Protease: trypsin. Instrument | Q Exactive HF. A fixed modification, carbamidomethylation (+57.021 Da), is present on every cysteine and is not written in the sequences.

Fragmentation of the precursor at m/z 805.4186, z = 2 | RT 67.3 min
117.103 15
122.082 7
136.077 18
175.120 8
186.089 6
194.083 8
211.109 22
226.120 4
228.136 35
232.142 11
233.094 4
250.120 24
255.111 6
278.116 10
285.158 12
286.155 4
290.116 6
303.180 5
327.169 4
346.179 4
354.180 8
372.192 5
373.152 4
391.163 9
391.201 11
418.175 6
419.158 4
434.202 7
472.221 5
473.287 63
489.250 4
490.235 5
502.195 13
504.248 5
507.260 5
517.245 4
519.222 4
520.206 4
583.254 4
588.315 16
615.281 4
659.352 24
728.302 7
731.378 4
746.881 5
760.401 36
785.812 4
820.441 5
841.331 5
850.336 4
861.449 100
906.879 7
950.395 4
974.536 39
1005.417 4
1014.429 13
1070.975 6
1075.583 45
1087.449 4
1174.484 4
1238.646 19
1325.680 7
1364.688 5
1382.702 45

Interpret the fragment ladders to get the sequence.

With m/z 805.4186 and charge 2+, the precursor has a neutral mass of 1608.823 Da.

In the y series, reading runs from the C-terminus and begins at water plus a proton (19.018):
y1 175.120: +156.102 = R
y2 303.180: +128.060 = Q
y4 473.287: +170.107 = a gap consistent with A + V, or G + L/I
y5 588.315: +115.028 = D
y6 659.352: +71.037 = A
y7 760.401: +101.049 = T
y8 861.449: +101.048 = T
y9 974.536: +113.087 = L/I
y10 1075.583: +101.047 = T
y11 1238.646: +163.063 = Y
y12 1325.680: +87.034 = S
y13 1382.702: +57.022 = G
MH+ - last y ion: 227.13 = a gap consistent with A + R, or L/I + N, or Q + V

b ions read from the N-terminal end; the starting point is a proton (1.007):
b2 228.136: +227.129 = a gap consistent with A + R, or L/I + N, or Q + V
b3 285.158: +57.022 = G
b4 372.192: +87.034 = S

What the steps support is {227.129}GSYTLTTAD{170.107}QR; they leave the rest open. I and L are not distinguished.

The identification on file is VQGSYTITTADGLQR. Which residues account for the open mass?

Gap 227.129 -> VQ (227.127)
Gap 170.107 -> GL (170.106)
Its calculated mass is 1608.811 Da, and the precursor gives 1608.823.

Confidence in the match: 0.99
Fragment annotation: 175.120 is y1 | 303.180 is y2 | 473.287 is y4 | 588.315 is y5 | 659.352 is y6 | 760.401 is y7 | 861.449 is y8 | 974.536 is y9 | 1075.583 is y10 | 1238.646 is y11 | 1325.680 is y12 | 1382.702 is y13 | 228.136 is b2 | 285.158 is b3 | 372.192 is b4 | 286.155 is y2-NH3 | 1364.688 is y13-H2O | 746.881 is y14-H2O++ | 211.109 is b2-NH3 | 354.180 is b4-H2O | 517.245 is b5-H2O | 731.378 is b7-H2O | 186.089 is internal QG | 136.077 is Imm-Y